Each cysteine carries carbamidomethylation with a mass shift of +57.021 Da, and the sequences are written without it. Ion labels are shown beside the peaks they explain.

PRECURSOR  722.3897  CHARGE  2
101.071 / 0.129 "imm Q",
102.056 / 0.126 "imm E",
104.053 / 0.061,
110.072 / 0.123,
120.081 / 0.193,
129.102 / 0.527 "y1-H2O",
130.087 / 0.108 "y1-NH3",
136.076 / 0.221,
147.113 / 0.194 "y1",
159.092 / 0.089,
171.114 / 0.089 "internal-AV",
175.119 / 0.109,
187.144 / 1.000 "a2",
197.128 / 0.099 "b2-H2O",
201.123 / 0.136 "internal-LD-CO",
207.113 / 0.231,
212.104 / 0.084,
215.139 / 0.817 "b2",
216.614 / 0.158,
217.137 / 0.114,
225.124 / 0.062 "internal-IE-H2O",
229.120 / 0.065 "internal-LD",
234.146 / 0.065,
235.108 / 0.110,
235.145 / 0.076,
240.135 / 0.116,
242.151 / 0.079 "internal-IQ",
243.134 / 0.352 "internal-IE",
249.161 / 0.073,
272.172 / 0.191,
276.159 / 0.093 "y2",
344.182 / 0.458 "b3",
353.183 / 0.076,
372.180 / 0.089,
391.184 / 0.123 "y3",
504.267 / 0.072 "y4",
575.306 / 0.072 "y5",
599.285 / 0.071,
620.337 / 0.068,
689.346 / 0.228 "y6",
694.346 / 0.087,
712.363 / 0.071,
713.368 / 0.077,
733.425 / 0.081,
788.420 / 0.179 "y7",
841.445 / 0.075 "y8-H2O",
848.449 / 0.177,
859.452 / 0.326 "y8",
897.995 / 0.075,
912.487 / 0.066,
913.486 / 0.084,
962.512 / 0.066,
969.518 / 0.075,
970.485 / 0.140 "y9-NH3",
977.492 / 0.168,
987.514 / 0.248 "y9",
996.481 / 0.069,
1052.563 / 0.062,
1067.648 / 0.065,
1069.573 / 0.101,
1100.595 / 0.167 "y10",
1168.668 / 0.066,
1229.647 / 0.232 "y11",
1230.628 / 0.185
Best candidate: TIEIQAVNALDEK
P(correct): 0.99
Modifications: none
Monoisotopic mass: 1442.7617 Da
Explained intensity: 61%
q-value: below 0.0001
Protein: Leucine zipper transcription factor-like protein 1 (Lztfl1, Q9JHQ5)
Position in protein: 170-182
Organism: Mus musculus
Observed mass: 1442.765 Da
Stretches of unproven order: T1-I2

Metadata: The sample under study is from Mus musculus. Recorded for this sample: genotype: wild type; health: healthy. Digested with trypsin. Fragmentation by HCD; spectra measured on Q Exactive HF-X.